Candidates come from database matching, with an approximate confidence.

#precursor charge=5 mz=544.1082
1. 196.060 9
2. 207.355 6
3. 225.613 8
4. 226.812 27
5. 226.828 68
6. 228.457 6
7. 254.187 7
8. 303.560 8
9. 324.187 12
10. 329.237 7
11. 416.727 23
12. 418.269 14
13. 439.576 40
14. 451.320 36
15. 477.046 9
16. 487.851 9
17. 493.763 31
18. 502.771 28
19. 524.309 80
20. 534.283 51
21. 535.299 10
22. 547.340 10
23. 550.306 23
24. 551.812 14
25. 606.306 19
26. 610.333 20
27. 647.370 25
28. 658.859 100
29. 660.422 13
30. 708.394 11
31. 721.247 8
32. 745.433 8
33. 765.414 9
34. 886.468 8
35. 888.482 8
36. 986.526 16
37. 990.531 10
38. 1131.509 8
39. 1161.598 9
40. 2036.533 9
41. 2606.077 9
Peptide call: [+304.2071]-NDLQGATLAIVPGDPDRVEK[+304.2071]
Assignment confidence: 0.90
Could also be: nothing close
Elemental formula: C106[13C]14H200N28[15N]4O38 | Explained intensity: 48% | Backbone bonds with an ion: 8 of 19 | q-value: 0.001 | Observed mass: 2715.505 Da
Explained peaks:
451.320: y1
418.269: y4++
524.309: y6++
610.333: y8++
658.859: y9++
439.576: y9+++
708.394: y10++
534.283: b2
647.370: b3
986.526: b7-H2O

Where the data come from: Digestion enzyme: trypsin. Note that the instrument was Orbitrap Fusion Lumos.